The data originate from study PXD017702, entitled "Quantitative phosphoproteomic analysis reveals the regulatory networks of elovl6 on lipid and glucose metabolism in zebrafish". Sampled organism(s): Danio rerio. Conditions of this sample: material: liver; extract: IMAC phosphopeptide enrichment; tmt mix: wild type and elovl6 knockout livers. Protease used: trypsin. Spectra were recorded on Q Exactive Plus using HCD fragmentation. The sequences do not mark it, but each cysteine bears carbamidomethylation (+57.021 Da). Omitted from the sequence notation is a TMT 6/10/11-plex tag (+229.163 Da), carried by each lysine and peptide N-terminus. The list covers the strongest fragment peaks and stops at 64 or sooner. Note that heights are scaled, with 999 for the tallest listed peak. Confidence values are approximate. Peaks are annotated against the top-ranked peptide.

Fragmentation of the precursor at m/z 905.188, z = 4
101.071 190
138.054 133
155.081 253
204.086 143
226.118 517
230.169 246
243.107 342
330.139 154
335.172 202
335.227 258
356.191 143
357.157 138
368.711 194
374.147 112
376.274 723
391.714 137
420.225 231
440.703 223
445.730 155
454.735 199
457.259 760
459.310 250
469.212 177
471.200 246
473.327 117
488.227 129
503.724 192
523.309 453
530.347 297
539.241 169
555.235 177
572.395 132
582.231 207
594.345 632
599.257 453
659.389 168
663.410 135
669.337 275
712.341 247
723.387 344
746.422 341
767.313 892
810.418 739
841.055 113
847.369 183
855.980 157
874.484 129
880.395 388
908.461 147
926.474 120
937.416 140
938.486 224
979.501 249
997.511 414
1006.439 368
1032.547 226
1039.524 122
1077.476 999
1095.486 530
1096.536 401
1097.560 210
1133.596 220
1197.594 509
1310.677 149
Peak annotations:
101.071 → imm Q
155.081 → internal PG
226.118 → internal APG
230.169 → intact tag
243.107 → internal NQ
330.139 → internal SNQ
356.191 → internal NQI
357.157 → internal PGAM
374.147 → internal MNQ
376.274 → y1
457.259 → b3-98
459.310 → y2-64
471.200 → internal PGAMN
523.309 → y2
530.347 → y3-64
555.235 → b3
594.345 → y3
599.257 → internal PGAMNQ
659.389 → y4-64
669.337 → b5-98
723.387 → y4
746.422 → y5-64
767.313 → b5
810.418 → y5
874.484 → y6-64
880.395 → b6
926.474 → b8-98
937.416 → b7
997.511 → b9-98
1006.439 → b8-18
1032.547 → y8-64
1039.524 → y7
1077.476 → b9-18
1095.486 → b9
1096.536 → y8
1133.596 → y9-64
1197.594 → y9
1310.677 → y10
Proposed peptides: {"SAS[Phospho]PDLGSAPGAMNQITASNQLTGTQSEAM[Oxidation]K": "85%", "S[Phospho]ASPDLGSAPGAMNQITASNQLTGTQSEAM[Oxidation]K": "10%"}
Localization is not certain.
PTMs: phosphorylation on S3 and oxidation on M30; Calculated monoisotopic mass: 3616.7156 Da; Bonds covered: 14 of 30; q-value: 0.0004; Taxon: Danio rerio; Neutral mass: 3616.723 Da; Residues the ladder does not order: S1-S3, P4-D5, S8-A9, P10-Q21, T25-Q26